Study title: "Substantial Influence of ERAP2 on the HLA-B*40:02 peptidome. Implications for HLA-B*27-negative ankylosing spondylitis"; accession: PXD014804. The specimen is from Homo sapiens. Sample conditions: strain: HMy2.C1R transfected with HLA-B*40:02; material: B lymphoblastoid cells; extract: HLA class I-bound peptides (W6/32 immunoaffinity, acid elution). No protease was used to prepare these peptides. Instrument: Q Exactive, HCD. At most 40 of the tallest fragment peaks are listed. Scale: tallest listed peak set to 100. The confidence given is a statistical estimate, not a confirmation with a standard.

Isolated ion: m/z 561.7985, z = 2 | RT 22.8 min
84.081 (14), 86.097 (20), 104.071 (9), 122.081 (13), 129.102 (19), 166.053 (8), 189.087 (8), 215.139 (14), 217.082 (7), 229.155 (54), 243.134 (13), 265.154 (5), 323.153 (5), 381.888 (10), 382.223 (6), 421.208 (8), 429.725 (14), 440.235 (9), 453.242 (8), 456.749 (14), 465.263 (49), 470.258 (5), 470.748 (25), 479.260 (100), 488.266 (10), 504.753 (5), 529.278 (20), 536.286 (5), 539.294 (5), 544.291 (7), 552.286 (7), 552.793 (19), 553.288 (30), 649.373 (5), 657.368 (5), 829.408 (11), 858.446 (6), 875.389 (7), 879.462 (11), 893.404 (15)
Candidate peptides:
1. KERDKSNVF (secure, 99%)
PTMs: none | Calculated monoisotopic mass: 1121.5829 Da | Mass error: -0.4 ppm | Explained intensity: 42% | Observed mass: 1121.582 Da | Order taken from the database: K1-D4, S6-N7
Explained peaks: 84.08 imm. K-NH3; 265.15 y2; 421.21 b7-NH3 2+; 429.73 b7 2+; 470.26 b8-H2O 2+; 470.75 b8-NH3 2+; 479.26 b8 2+; 529.28 b4; 552.79 p-H2O 2+; 553.29 p-NH3 2+; 657.37 b5; 858.45 b7